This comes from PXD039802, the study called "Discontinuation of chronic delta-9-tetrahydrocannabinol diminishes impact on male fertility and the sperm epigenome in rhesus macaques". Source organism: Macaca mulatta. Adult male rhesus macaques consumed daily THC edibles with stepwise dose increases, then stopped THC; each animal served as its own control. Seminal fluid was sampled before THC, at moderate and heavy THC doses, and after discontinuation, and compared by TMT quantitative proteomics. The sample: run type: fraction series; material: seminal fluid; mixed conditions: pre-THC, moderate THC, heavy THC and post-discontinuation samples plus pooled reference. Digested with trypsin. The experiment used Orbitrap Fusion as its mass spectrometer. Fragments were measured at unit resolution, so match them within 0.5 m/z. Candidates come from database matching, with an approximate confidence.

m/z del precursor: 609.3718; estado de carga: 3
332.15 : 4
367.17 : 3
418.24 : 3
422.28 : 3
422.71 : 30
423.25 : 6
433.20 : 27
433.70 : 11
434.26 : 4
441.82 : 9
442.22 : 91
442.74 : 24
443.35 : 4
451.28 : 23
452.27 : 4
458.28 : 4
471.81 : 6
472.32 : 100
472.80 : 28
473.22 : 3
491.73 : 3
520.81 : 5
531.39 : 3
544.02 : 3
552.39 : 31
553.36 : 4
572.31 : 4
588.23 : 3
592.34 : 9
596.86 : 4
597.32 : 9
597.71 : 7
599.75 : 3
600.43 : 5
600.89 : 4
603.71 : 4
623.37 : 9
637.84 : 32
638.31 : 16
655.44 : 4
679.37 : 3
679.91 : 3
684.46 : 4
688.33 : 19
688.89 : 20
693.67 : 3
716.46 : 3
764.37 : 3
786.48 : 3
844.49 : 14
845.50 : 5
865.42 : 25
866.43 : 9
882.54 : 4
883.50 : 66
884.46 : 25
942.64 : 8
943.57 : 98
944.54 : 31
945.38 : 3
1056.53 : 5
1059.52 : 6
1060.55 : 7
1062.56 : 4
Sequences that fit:
1. (+304.21)-ILGQQVPYATK(+304.21), 0.99
Modified residues: a TMTpro tag on the N-terminus and a TMTpro tag on K11
Mass error: -1.3 ppm
Measured neutral mass: 1825.094 Da
Order taken from the database: G3-Q4
Peaks accounted for: b1 418.24; b5(2+) 422.71; y5-H2O(2+) or y1-H2O 433.20; y5(2+) 442.22; y1 451.28; y1 M+1 452.27; b6(2+) 472.32; y6(2+) 491.73; b7(2+) 520.81; b2 531.39; y2 552.39; y2 M+1 553.36; y3 623.37; b9(2+) 637.84; b10(2+) 688.89; b4 716.46; y4 786.48; b5 844.49; b5 M+1 845.50; y5 883.50; y5 M+1 884.46; b6 943.57; b6 M+1 944.54